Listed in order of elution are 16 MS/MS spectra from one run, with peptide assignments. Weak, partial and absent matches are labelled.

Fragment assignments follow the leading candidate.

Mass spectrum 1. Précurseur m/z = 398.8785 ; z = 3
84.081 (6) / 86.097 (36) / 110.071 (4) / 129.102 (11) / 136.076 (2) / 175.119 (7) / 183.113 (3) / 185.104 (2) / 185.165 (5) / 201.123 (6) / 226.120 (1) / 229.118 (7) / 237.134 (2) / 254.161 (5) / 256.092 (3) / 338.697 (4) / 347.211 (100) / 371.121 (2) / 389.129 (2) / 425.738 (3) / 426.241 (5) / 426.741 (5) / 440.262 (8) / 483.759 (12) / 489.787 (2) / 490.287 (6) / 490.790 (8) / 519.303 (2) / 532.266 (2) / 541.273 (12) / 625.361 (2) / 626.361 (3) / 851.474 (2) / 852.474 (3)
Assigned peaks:
86.097 → imm L/I
175.119 → y1
201.123 → a2
229.118 → b2
254.161 → internal-PR
338.697 → y6-NH3++
347.211 → y6++
389.129 → internal-DGTD
440.262 → y4
483.759 → y9++
519.303 → internal-PRPPA
532.266 → y10-H2O++
541.273 → y10++
Proposed peptide: LDGTDPRPPAR (0.99)
Bond coverage: 5 of 10
Precursor neutral mass: 1193.614 Da

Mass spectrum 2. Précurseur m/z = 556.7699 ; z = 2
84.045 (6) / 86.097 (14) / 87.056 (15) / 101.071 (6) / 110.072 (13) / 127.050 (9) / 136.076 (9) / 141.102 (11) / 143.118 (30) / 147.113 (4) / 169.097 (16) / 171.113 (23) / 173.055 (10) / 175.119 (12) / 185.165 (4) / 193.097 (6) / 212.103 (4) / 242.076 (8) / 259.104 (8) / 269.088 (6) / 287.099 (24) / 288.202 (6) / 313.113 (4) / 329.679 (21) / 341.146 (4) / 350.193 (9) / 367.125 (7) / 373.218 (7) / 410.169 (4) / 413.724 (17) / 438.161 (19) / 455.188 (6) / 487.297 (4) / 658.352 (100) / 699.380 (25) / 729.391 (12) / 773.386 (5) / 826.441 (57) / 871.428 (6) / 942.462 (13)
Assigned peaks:
84.045 → imm E-H2O
86.097 → imm L/I
87.056 → imm N
141.102 → internal-PA-CO
169.097 → internal-PA
173.055 → b2
175.119 → y1
212.103 → internal-NP
259.104 → a3
269.088 → b3-H2O
287.099 → b3
288.202 → y2
329.679 → y6++
367.125 → b4-NH3
413.724 → y8++
438.161 → b5-NH3
455.188 → b5
658.352 → y6
729.391 → y7
826.441 → y8
Proposed peptide: N[Deamidated]GNPAPGSELR (0.98)
Bond coverage: 6 of 10
Precursor neutral mass: 1111.525 Da

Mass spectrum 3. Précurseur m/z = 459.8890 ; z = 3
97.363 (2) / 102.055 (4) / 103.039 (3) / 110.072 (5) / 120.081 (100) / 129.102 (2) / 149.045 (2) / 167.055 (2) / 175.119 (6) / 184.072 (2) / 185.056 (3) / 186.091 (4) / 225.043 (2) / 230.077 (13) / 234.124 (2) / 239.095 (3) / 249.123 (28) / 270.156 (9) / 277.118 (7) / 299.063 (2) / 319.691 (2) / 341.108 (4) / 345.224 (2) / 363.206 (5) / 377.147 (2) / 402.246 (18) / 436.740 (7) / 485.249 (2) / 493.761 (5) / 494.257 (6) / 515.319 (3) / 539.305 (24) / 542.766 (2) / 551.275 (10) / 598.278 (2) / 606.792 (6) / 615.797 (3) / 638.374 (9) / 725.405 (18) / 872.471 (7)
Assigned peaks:
102.055 → imm E
110.072 → imm H
120.081 → imm F
175.119 → y1
230.077 → internal-N[Deamidated]N
249.123 → a2
270.156 → y5++
277.118 → b2
319.691 → y6++
345.224 → y3
363.206 → y7++
377.147 → internal-N[Deamidated]NF
402.246 → y4
436.740 → y8++
485.249 → y9-NH3++
493.761 → y9++
539.305 → y5
542.766 → y10-NH3++
551.275 → y10++
606.792 → y11-H2O++
615.797 → y11++
638.374 → y6
725.405 → y7
872.471 → y8
Proposed peptide: FEN[Deamidated]NFSVHGGIR (0.65); else FENN[Deamidated]FSVHGGIR (0.30)
These differ only in where the modification sits.
Precursor neutral mass: 1376.645 Da

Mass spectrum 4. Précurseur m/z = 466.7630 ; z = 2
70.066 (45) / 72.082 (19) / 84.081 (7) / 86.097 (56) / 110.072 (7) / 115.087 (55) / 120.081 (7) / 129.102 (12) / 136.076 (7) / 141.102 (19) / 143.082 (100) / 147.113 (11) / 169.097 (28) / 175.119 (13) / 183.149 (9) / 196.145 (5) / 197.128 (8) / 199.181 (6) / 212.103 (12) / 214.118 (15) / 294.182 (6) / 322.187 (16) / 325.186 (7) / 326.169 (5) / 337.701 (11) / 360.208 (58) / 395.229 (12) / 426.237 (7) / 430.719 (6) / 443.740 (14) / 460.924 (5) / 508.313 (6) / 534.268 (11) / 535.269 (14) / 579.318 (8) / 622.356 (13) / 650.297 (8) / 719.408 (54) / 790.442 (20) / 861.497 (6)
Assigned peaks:
70.066 → imm P
84.081 → imm K-NH3
86.097 → imm L/I
115.087 → a2
120.081 → imm F
129.102 → y1-H2O
141.102 → internal-AP-CO
143.082 → b2
147.113 → y1
169.097 → internal-AP
212.103 → internal-PN
214.118 → b3
294.182 → y2
325.186 → internal-PNL
360.208 → y6++
395.229 → y3
426.237 → internal-PNLT
508.313 → y4
622.356 → y5
719.408 → y6
790.442 → y7
Proposed peptide: AAAPNLTFK (0.99)
Bond coverage: 7 of 8
Precursor neutral mass: 931.511 Da
Termini: one end was not made by the enzyme

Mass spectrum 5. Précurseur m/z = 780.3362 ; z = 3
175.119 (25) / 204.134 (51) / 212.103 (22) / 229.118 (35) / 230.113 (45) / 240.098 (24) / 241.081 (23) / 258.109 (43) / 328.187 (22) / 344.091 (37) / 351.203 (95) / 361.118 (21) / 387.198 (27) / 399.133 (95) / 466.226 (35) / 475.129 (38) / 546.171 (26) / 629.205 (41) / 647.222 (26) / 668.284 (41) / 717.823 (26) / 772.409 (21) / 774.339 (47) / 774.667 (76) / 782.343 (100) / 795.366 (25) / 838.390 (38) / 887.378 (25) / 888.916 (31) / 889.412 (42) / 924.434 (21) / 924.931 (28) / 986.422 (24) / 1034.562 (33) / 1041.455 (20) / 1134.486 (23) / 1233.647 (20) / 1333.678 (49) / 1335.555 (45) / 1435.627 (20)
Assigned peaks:
204.134 → y2
230.113 → a2
240.098 → b2-H2O
241.081 → b2-NH3
258.109 → b2
344.091 → b3-NH3
351.203 → y3
361.118 → b3
466.226 → y4
475.129 → b4-NH3
546.171 → b5-NH3
647.222 → b6-NH3
668.284 → y12++
717.823 → y13++
774.339 → precursor-H2O+++
774.667 → precursor-NH3+++
795.366 → y7
838.390 → y16++
887.378 → b9-H2O
888.916 → y17++
889.412 → y17++ 13C
924.434 → y18++
924.931 → y18++ 13C
1041.455 → y20++
1134.486 → y10
1335.555 → y12
Proposed peptide: QECMATIGAVSNSDHSNQN[+0.9840]FGK (0.85); else QECMATIGAVSNSDHSN[+0.9840]QNFGK (0.05)
These differ only in where the modification sits.
Precursor neutral mass: 2337.987 Da

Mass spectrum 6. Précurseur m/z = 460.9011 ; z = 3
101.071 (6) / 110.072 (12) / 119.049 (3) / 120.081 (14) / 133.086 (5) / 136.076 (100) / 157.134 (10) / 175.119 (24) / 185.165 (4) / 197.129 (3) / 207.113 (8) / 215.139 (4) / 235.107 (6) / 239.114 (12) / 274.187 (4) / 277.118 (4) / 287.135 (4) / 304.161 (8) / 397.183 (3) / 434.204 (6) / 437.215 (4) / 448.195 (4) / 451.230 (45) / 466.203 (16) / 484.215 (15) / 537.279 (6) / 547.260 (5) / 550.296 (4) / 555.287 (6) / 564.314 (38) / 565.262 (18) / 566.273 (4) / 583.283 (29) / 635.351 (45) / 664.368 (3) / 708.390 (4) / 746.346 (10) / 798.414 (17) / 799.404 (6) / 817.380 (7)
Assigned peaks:
110.072 → imm H
120.081 → imm F
136.076 → imm Y
175.119 → y1
207.113 → internal-YA-CO
235.107 → internal-YA
239.114 → b2
277.118 → internal-FE
287.135 → y2-NH3
304.161 → y2
397.183 → b4
434.204 → y3-NH3
451.230 → y3
466.203 → b5-H2O
484.215 → b5
555.287 → a6
564.314 → y4
583.283 → b6
635.351 → y5
746.346 → b7
798.414 → y6
817.380 → b8
Proposed peptide: HTTGSVYAIFER (0.99)
Bond coverage: 9 of 11
Precursor neutral mass: 1379.681 Da

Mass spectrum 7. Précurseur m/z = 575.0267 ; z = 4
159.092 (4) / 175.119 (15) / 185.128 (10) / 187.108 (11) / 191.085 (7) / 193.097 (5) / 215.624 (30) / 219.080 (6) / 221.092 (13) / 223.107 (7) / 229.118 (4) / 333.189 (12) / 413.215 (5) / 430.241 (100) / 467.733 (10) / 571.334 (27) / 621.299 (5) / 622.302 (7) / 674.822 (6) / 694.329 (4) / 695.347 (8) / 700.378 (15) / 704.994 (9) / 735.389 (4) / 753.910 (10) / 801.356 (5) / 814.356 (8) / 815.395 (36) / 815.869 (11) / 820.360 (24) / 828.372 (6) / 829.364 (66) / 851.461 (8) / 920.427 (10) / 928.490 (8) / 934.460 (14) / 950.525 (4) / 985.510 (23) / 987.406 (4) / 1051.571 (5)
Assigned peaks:
175.119 → y1
185.128 → b2
215.624 → y4++
333.189 → y3
413.215 → y4-NH3
430.241 → y4
987.406 → b10
Proposed peptide: IASYATAGVDPQIMGSGPIPASR, carrying a calcium ion in place of two protons (+37.947 Da) at an undetermined site (0.40)
Precursor neutral mass: 2296.078 Da

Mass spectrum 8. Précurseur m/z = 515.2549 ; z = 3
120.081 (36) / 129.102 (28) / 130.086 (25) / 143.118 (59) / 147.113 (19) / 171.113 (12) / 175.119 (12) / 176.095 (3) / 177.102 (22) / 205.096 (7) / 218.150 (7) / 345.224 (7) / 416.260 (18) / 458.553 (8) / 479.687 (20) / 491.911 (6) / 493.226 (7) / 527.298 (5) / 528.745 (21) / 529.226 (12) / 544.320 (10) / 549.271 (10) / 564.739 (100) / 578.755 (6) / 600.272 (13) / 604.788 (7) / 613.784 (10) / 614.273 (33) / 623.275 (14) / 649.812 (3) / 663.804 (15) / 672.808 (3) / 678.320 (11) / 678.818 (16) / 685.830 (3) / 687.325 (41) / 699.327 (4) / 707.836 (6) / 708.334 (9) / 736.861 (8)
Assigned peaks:
120.081 → imm F
129.102 → y1-H2O
130.086 → y1-NH3
143.118 → a2
147.113 → y1
171.113 → b2
218.150 → y2
458.553 → y12+++
549.271 → y10++
604.788 → y11-H2O++
678.320 → y12-H2O++
678.818 → y12-NH3++
687.325 → y12++
736.861 → y13++
Proposed peptide: AVFEMLGVQDVVAK plus a calcium ion in place of two protons (+37.947 Da), site not determined (0.40)
Precursor neutral mass: 1542.743 Da

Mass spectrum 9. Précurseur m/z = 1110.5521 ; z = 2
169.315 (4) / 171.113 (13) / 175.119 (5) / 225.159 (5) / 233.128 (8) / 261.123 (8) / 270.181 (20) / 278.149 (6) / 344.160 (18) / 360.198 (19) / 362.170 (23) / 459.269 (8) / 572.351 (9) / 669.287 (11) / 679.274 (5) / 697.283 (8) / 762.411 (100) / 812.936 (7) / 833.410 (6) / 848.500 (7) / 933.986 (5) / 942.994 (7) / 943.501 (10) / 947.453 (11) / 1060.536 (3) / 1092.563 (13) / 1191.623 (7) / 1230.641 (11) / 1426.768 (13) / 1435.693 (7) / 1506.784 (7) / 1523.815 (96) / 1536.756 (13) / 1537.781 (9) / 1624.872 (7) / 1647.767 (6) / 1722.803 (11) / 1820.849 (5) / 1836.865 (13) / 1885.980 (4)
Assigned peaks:
171.113 → b2
175.119 → y1
270.181 → b3
360.198 → y3
459.269 → y4
572.351 → y5
833.410 → y14++
848.500 → y7
1092.563 → y9
1191.623 → y10
1435.693 → y12
1536.756 → y13
1647.767 → y14-H2O
1722.803 → y15
Proposed peptide: VAVIN[Deamidated]GETDEVEDYLLVGQR (0.85); else VAVINGETDEVEDYLLVGQR picked at isotope +1 (0.05)
Deamidation and a 13C precursor both add about 1 Da.
Bond coverage: 13 of 19
Precursor neutral mass: 2219.090 Da

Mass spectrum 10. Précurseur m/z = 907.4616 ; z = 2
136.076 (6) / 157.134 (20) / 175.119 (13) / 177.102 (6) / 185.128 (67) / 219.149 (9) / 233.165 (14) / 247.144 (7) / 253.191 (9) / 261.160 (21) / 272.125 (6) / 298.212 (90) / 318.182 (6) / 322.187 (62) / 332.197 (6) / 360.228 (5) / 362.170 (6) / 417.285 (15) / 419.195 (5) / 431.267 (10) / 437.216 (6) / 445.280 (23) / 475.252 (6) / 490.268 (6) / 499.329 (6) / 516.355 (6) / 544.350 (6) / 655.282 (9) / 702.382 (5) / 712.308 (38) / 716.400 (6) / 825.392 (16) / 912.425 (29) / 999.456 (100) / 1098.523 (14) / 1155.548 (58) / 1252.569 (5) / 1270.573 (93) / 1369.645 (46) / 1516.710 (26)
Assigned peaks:
157.134 → a2
175.119 → y1
185.128 → b2
219.149 → internal-FV-CO
233.165 → internal-LF-CO
247.144 → internal-FV
261.160 → internal-LF
272.125 → internal-VDG
298.212 → b3
322.187 → y2
360.228 → internal-LFV
362.170 → internal-FVD
417.285 → a4
419.195 → internal-FVDG
437.216 → y3
445.280 → b4
475.252 → internal-LFVD
516.355 → a5
544.350 → b5
655.282 → y5
712.308 → y6
716.400 → b7
825.392 → y7
912.425 → y8
999.456 → y9
1098.523 → y10
1155.548 → y11
1252.569 → y12-H2O
1270.573 → y12
1369.645 → y13
1516.710 → y14
Proposed peptide: ALLFVDGVSSIGSMDFR (0.99)
Bond coverage: 14 of 16
Precursor neutral mass: 1812.909 Da
Termini: one end was not made by the enzyme

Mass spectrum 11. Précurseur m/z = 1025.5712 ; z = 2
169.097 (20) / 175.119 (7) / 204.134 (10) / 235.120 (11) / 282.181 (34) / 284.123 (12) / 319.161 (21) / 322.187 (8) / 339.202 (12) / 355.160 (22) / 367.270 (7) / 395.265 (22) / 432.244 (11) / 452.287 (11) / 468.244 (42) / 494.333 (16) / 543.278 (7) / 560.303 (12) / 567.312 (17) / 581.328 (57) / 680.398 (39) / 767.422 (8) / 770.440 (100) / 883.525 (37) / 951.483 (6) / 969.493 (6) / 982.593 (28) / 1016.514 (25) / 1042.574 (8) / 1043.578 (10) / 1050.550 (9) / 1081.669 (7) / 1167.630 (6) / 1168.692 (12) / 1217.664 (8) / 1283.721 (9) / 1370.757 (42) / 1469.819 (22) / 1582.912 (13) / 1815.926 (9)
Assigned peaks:
169.097 → internal-PA
204.134 → y2
282.181 → internal-PAL
284.123 → b3
319.161 → y3
339.202 → internal-PIQ
355.160 → b4
395.265 → internal-PALL
432.244 → y4
452.287 → internal-LPIQ
468.244 → b5
494.333 → internal-PALLV
543.278 → y5-NH3
560.303 → y5
567.312 → internal-PIQIN[Deamidated]
581.328 → b6
680.398 → b7
767.422 → b8
770.440 → y7
883.525 → y8
951.483 → b10-H2O
969.493 → b10
982.593 → y9
1050.550 → b11-H2O
1081.669 → y10
1167.630 → b12
1168.692 → y11
1283.721 → y12
1370.757 → y13
1469.819 → y14
1582.912 → y15
Proposed peptide: ADPALLVSDSVVLPIQIN[Deamidated]GK (0.98)
Bond coverage: 15 of 19
Precursor neutral mass: 2049.128 Da

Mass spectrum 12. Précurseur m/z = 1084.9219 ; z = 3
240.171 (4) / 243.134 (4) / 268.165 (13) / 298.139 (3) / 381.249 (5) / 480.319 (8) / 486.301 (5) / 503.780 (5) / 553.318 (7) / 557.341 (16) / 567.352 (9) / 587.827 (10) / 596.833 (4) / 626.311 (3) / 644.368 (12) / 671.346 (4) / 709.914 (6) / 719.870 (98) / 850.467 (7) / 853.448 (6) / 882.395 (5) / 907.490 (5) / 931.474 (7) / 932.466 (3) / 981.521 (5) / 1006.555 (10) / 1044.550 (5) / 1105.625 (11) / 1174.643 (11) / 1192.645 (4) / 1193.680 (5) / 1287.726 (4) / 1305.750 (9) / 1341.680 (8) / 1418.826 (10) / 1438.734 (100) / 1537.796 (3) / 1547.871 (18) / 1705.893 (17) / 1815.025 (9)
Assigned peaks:
240.171 → a3
243.134 → internal-IE
268.165 → b3
298.139 → internal-EPA
381.249 → b4
480.319 → b5
486.301 → y4
557.341 → y5
567.352 → b6
671.346 → y13++
719.870 → y14++
850.467 → b9
853.448 → y17++
907.490 → b10
931.474 → y9
1006.555 → b11
1044.550 → y10
1105.625 → b12
1174.643 → b13-H2O
1287.726 → b14-H2O
1305.750 → b14
1341.680 → y13
1418.826 → b15
1438.734 → y14
1537.796 → y15
1547.871 → b16
1705.893 → y17
1815.025 → b19
Proposed peptide: PGLIVSPADGVVSLIEPAVPPAELGMADAPLTR (0.99)
Bond coverage: 18 of 32
Precursor neutral mass: 3251.744 Da

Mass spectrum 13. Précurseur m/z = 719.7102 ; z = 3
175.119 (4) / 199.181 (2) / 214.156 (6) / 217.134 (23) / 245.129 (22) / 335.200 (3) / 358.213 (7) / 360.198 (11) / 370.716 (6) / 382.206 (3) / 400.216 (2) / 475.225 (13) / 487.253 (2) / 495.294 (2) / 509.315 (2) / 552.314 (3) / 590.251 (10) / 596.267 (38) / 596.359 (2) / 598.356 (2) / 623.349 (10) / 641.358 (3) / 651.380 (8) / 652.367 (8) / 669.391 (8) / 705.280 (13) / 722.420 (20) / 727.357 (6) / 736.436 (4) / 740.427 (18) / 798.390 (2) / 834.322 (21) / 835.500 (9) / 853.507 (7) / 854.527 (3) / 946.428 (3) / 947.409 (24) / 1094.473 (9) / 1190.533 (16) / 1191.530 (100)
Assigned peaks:
175.119 → y1
214.156 → a2
217.134 → internal-PF-CO
245.129 → internal-PF
358.213 → internal-IPF
360.198 → y3
475.225 → y4
487.253 → internal-PFLE
590.251 → y5
596.267 → y10++
598.356 → b6
651.380 → b7-H2O
652.367 → b7-NH3
669.391 → b7
705.280 → y6
722.420 → b8-H2O
740.427 → b8
834.322 → y7
835.500 → b9-H2O
853.507 → b9
947.409 → y8
1094.473 → y9
1191.530 → y10
Proposed peptide: QLVSVAAALIPFLEN[Deamidated]DDANR (0.99)
Bond coverage: 13 of 19
Precursor neutral mass: 2156.109 Da

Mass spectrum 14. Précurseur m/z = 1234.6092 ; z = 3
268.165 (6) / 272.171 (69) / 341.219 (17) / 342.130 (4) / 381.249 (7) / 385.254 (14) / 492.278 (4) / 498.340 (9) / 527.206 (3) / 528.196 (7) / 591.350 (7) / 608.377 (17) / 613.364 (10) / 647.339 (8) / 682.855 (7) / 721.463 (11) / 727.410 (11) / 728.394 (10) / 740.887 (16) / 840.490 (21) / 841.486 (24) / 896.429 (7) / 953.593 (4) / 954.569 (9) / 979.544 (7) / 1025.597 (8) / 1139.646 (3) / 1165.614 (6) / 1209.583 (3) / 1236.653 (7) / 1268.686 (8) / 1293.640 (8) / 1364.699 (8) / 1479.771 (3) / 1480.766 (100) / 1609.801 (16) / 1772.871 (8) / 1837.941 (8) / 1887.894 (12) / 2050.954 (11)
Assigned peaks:
268.165 → internal-PAV
272.171 → y2
341.219 → b3
342.130 → internal-EPD
381.249 → internal-VIPA
385.254 → y3
492.278 → b5-NH3
498.340 → y4
527.206 → internal-PDENA
591.350 → b6-NH3
608.377 → b6
613.364 → y5
721.463 → b7
728.394 → y6
740.887 → y13++
841.486 → y7
954.569 → y8
979.544 → b9
1025.597 → y9
1139.646 → y10
1165.614 → b11
1236.653 → b12
1268.686 → y11
1364.699 → b14
1480.766 → y13
1609.801 → y14
1772.871 → y15
1887.894 → y16
2050.954 → y17
Proposed peptide: QVIPAVIEEGEAGASSLYDYEPDENAILN[Deamidated]DLLPR (0.90)
Bond coverage: 22 of 33
Precursor neutral mass: 3700.806 Da

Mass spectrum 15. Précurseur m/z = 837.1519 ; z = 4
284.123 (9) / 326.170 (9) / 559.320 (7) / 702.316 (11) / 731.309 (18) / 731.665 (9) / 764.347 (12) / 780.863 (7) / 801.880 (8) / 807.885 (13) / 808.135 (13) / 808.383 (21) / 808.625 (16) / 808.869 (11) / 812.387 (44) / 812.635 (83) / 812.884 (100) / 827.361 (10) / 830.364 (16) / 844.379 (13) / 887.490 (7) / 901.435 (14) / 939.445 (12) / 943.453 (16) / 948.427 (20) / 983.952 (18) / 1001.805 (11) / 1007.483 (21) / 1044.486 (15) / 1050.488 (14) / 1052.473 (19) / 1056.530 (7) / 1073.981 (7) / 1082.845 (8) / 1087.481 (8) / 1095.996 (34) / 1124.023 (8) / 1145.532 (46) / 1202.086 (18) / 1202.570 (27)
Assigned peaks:
284.123 → internal-PEG
326.170 → b3
559.320 → y6
808.383 → y16++
812.387 → y31++++
812.635 → y31++++ 13C
812.884 → y31++++ 13C2
830.364 → b8
887.490 → y10
939.445 → y27+++
943.453 → b9
948.427 → y18++
983.952 → y19++
1007.483 → y29+++
1050.488 → y30+++
1052.473 → y20++
1056.530 → b10
1082.845 → y31+++
1087.481 → y21-NH3++
1095.996 → y21++
1145.532 → y22++
1202.086 → y23++
Proposed peptide: VPEGFDANLIVSHALETYDMAFGTGLGQVAGK + a potassium ion in place of a proton (+37.956 Da) (site open) (0.40)
Precursor neutral mass: 3344.578 Da

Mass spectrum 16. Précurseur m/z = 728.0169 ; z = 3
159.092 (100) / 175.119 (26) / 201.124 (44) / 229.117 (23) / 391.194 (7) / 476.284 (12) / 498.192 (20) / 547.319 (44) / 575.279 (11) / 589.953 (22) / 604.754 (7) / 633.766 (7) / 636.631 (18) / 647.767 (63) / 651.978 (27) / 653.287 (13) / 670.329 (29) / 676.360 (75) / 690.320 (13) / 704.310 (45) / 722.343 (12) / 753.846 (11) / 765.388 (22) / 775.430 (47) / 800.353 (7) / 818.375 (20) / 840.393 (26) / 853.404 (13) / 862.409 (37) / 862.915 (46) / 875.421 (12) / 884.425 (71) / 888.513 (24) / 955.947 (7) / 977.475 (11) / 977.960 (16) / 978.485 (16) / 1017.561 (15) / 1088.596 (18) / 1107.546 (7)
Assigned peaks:
159.092 → imm W
175.119 → y1
201.124 → a2
229.117 → b2
476.284 → y4
547.319 → y5
589.953 → y16+++
651.978 → y17+++
676.360 → y6
722.343 → precursor-NH3+++
775.430 → y7
875.421 → y16-H2O++
884.425 → y16++
888.513 → y8
977.475 → y17++
1017.561 → y9
1088.596 → y10
Proposed peptide: DIWPTSQEVAELVEATVTR and a calcium ion in place of two protons (+37.947 Da), position not fixed by the fragments (0.90)
Precursor neutral mass: 2181.029 Da

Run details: This sample is of Paracoccus denitrificans SD1 origin. The study asks which enzymes let Paracoccus denitrificans grow on the PET monomer ethylene glycol. Label-free whole-cell proteomics compared cells grown on ethylene glycol with cells grown on glyoxylate, and also profiled laboratory-evolved strains grown on ethylene glycol. Experimental condition: material: cells. Enzyme: trypsin. Instrument: Orbitrap Exploris 480 (fragmentation by HCD).